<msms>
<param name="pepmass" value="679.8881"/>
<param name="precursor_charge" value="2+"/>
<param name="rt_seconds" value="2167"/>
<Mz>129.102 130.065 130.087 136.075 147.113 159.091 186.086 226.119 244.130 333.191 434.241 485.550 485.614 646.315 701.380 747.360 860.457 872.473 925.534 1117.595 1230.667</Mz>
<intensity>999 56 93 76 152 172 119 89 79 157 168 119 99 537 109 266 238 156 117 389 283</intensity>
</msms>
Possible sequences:
#1 KLGTVITPDTWK [confident, 99%]
Mods: none
Calculated monoisotopic mass: 1357.7606 Da
Precursor mass error: +0.8 ppm
Explained intensity: 80%
Backbone bonds with an ion: 8 of 11
Protein's organism: Homo sapiens
Neutral mass: 1357.762 Da
Labelled peaks: 129.102 -> y1-H2O, 646.315 -> y5, 1117.595 -> y10, 1230.667 -> y11, 747.360 -> y6, 860.457 -> y7, 159.091 -> imm W, 434.241 -> y3, 333.191 -> y2, 147.113 -> y1, 925.534 -> b9, 130.087 -> y1-NH3

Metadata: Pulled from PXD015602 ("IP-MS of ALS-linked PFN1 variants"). Species: Homo sapiens. The sample: extract: immunoprecipitation of PFN1; genotype: wild-type PFN1. The proteins had been digested by trypsin. Mass spectrometer: Q Exactive. Fragmentation method: HCD.